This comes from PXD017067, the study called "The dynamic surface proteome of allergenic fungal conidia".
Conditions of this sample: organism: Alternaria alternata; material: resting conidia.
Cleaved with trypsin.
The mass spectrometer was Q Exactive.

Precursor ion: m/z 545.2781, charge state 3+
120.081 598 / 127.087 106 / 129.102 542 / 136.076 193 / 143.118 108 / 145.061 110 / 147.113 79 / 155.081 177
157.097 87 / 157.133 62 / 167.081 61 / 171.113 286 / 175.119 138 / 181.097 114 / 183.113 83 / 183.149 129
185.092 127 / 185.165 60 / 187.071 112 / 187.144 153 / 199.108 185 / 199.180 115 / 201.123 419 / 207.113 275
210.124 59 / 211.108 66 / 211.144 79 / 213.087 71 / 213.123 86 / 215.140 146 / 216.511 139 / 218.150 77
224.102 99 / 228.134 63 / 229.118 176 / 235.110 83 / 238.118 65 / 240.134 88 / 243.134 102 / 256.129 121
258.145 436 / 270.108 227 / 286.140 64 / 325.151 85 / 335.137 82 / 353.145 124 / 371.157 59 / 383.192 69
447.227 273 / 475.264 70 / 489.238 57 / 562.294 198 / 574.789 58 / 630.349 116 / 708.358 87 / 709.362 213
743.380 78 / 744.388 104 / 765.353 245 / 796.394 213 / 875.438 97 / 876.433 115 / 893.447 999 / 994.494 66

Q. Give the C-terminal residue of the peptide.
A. K (lysine).

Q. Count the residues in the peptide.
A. It contains 16 residues.

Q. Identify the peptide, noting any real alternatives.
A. SGLLDGPTPSFSGDRK
Conf.: secure

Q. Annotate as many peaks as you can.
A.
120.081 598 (imm(F)) / 127.087 106 (?) / 129.102 542 (y1-H2O) / 136.076 193 (?) / 143.118 108 (?) / 145.061 110 (b2) / 147.113 79 (y1) / 155.081 177 (?)
157.097 87 (?) / 157.133 62 (?) / 167.081 61 (?) / 171.113 286 (?) / 175.119 138 (?) / 181.097 114 (?) / 183.113 83 (?) / 183.149 129 (?)
185.092 127 (?) / 185.165 60 (?) / 187.071 112 (?) / 187.144 153 (?) / 199.108 185 (?) / 199.180 115 (?) / 201.123 419 (?) / 207.113 275 (?)
210.124 59 (?) / 211.108 66 (?) / 211.144 79 (?) / 213.087 71 (?) / 213.123 86 (?) / 215.140 146 (?) / 216.511 139 (?) / 218.150 77 (?)
224.102 99 (?) / 228.134 63 (?) / 229.118 176 (?) / 235.110 83 (?) / 238.118 65 (internal-GPT-H2O) / 240.134 88 (b3-H2O) / 243.134 102 (?) / 256.129 121 (internal-GPT)
258.145 436 (b3) / 270.108 227 (internal-DGP) / 286.140 64 (internal-LDG) / 325.151 85 (?) / 335.137 82 (?) / 353.145 124 (?) / 371.157 59 (internal-DGPT) / 383.192 69 (internal-LDGP)
447.227 273 (y8++) / 475.264 70 (y4) / 489.238 57 (y9-NH3++) / 562.294 198 (y5) / 574.789 58 (y11++) / 630.349 116 (?) / 708.358 87 (?) / 709.362 213 (y6)
743.380 78 (?) / 744.388 104 (?) / 765.353 245 (?) / 796.394 213 (y7) / 875.438 97 (y8-H2O) / 876.433 115 (?) / 893.447 999 (y8) / 994.494 66 (y9)